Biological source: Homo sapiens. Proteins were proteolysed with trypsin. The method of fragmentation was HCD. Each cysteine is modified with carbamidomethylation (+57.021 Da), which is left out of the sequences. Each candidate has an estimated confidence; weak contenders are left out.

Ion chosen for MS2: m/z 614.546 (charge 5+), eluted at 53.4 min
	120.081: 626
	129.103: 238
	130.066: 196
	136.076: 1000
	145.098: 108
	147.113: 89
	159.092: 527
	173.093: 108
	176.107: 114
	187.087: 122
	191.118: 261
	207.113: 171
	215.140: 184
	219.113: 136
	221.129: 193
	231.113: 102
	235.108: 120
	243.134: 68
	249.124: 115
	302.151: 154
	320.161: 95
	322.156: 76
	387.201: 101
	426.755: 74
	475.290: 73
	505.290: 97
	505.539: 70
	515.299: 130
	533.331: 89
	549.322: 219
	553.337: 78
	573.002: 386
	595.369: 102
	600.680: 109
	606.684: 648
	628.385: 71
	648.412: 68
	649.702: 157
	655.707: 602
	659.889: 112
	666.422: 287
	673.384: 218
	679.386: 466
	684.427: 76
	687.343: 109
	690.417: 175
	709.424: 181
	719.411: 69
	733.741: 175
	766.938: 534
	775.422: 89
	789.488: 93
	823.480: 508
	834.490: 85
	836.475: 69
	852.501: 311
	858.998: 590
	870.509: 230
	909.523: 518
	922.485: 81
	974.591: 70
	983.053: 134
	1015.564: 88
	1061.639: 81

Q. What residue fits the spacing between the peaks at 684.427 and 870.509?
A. Between the peaks lies a gap of 186.082, matching tryptophan (W), for which the residue mass is 186.079.

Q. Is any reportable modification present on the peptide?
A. Modifications to report: none.

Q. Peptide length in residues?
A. Residues: 27.

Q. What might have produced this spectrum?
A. ELLKSIWYAFTALDVEKSGKVSKSQLK [99%]

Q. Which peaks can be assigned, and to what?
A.
120.081  imm. F
129.103  y1-H2O
136.076  imm. Y
145.098  internal-TA-CO
147.113  y1
159.092  imm. W
173.093  internal-TA
191.118  internal-AF-CO
207.113  internal-YA-CO
215.140  a2
219.113  internal-AF
221.129  internal-FT-CO
231.113  internal-FT-H2O
235.108  internal-YA
243.134  b2
249.124  internal-FT
302.151  internal-AFT-H2O
320.161  internal-AFT
387.201  internal-SIW
426.755  b7-H2O++
475.290  y4
515.299  internal-KSIW
549.322  y15+++
553.337  b5-H2O
573.002  y16+++
595.369  y11++
606.684  y17+++
655.707  y18+++
659.889  y12++
666.422  b6-H2O
673.384  y6-NH3
679.386  y19+++
684.427  b6
690.417  y6
709.424  y13++
733.741  y20+++
766.938  y14++
789.488  y7
823.480  y15++
852.501  b7-H2O
858.998  y16++
870.509  b7
909.523  y17++
983.053  y18++
1015.564  b8-H2O
1061.639  y10

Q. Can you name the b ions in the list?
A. b2, b6 and b7.

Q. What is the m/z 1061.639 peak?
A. It is y10 at m/z 1061.639: the last 10 residues (SGKVSKSQLK), charge 1+.

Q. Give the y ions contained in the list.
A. y1, y4, y6, y7, y10, y11, y12, y13, y14, y15, y16, y17, y18, y19 and y20.

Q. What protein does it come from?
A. Differentially expressed in FDCP 6 homolog (DEF6, Q9H4E7), residues 6 to 32.